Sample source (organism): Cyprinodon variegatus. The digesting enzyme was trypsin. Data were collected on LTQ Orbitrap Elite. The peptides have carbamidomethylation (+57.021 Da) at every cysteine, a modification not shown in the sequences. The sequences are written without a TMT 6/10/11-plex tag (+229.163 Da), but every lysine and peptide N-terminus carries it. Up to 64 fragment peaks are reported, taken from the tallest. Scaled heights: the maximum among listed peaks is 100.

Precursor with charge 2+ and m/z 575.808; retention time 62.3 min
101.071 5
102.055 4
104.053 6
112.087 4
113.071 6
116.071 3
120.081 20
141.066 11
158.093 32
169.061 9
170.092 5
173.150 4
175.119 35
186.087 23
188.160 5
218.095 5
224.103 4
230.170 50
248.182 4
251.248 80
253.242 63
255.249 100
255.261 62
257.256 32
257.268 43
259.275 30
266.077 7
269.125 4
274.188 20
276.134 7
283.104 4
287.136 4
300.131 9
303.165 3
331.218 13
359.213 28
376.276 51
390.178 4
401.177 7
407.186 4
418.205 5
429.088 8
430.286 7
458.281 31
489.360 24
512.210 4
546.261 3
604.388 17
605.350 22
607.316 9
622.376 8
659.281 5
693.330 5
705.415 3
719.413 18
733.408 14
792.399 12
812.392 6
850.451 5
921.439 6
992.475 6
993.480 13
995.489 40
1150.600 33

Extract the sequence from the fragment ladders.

Taking the precursor at m/z 575.808 with its charge of 2+, we get a neutral mass of 1149.601 Da.

y series read C-terminus first; origin at water plus a proton (19.018):
y1 175.119: +156.101 = R
y3 418.205: +243.086 = a gap, perhaps D + Q, or E + N, or G + W
y4 546.261: +128.056 = Q
y5 693.330: +147.069 = F
y6 792.399: +99.069 = V
Delta mass, final y ion to intact peptide (MH+): 358.21 = E with the terminal +229.16

b ladder, read from the N-terminal end, beginning with a proton (1.007):
b1 359.213: +358.206 = E with the terminal +229.16
b2 458.281: +99.068 = V
b3 605.350: +147.069 = F
b4 733.408: +128.058 = Q
Gap between the last b ion and the whole peptide (MH+, less water): 399.19 = a gap (residues unknown)

What the steps support is EVFQ[243.086]R; they leave the rest open.

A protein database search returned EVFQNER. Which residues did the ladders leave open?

- NE: calculated 243.086, observed 243.086
Peptide mass: 1149.598 Da (calculated).

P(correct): 0.95
Assignments: 175.119 y1 | 418.205 y3 | 546.261 y4 | 693.330 y5 | 792.399 y6 | 359.213 b1 | 458.281 b2 | 605.350 b3 | 733.408 b4 | 158.093 y1-NH3 | 287.136 y2-NH3 | 401.177 y3-NH3 | 331.218 a1 | 430.286 a2 | 705.415 a4 | 1150.600 precursor | 390.178 internal-FQN | 101.071 Q immonium | 102.055 E immonium | 112.087 R-NH3 immonium | 120.081 F immonium | 230.170 cleaved tag